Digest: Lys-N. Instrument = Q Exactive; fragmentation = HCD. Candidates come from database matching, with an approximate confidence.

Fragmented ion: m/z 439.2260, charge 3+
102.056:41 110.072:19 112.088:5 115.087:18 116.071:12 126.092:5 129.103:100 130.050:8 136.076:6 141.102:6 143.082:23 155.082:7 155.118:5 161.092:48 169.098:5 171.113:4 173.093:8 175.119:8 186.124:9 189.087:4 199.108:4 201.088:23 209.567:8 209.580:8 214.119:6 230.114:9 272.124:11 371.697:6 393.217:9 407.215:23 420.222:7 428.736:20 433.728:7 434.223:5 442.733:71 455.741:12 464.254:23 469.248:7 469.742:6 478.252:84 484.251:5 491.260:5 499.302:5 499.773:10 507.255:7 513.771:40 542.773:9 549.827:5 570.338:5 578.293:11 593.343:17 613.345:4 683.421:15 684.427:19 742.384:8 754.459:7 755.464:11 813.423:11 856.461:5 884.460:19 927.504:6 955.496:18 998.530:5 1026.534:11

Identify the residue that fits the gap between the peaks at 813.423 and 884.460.
The residue matching the gap of 71.037 is alanine (A), residue mass 71.037.

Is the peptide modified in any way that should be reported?
No.

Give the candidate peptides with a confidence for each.
KQREAEAAAAEAA (confident, 99%)

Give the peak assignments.
102.056 (Imm-E), 112.088 (Imm-R-NH3), 143.082 (y(2)-H2O+), 161.092 (y(2)+), 173.093 (internal EA-CO), 201.088 (internal EA), 214.119 (internal AAA), 272.124 (y(3)-H2O+), 371.697 (b(6)++), 407.215 (b(7)++), 433.728 (b(8)-H2O++), 434.223 (b(8)-NH3++), 442.733 (b(8)++), 469.248 (b(9)-H2O++), 469.742 (b(9)-NH3++), 478.252 (b(9)++), 513.771 (b(10)++), 578.293 (b(11)++), 613.345 (b(5)+), 742.384 (b(6)+), 813.423 (b(7)+), 856.461 (a(8)+), 884.460 (b(8)+), 927.504 (a(9)+), 955.496 (b(9)+), 1026.534 (b(10)+)

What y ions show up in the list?
y2.

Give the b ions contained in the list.
b5, b6, b7, b8, b9, b10 and b11.